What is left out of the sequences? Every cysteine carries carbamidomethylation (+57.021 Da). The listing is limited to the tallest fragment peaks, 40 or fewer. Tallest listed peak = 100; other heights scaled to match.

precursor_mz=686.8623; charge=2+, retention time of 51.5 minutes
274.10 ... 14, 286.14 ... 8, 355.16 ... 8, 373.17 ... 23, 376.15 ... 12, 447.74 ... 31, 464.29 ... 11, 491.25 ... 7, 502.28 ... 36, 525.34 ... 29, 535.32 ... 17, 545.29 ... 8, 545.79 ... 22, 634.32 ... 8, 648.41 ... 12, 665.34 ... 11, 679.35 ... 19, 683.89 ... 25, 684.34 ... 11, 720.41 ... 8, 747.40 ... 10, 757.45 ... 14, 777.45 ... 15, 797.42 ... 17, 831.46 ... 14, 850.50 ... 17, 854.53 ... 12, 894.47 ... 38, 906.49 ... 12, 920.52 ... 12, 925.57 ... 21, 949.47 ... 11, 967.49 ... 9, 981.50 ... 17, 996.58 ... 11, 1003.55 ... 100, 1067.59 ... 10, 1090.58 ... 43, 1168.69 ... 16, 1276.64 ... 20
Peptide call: M(+15.99)VEFPLDPPLAK (0.90)
Molecular formula: C64H101N13O18S; Error: -0.6 ppm; Bond coverage: 3 of 11; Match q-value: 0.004; Observed mass: 1371.710 Da; Order taken from the database: M1-E3, P5-D7, P8-K12
Fragment ions:
m/z 525.34: y5
m/z 850.50: y8
m/z 376.15: b3

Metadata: The sample was prepared from Arabidopsis thaliana. The proteins had been digested by trypsin. Note that the instrument was maXis.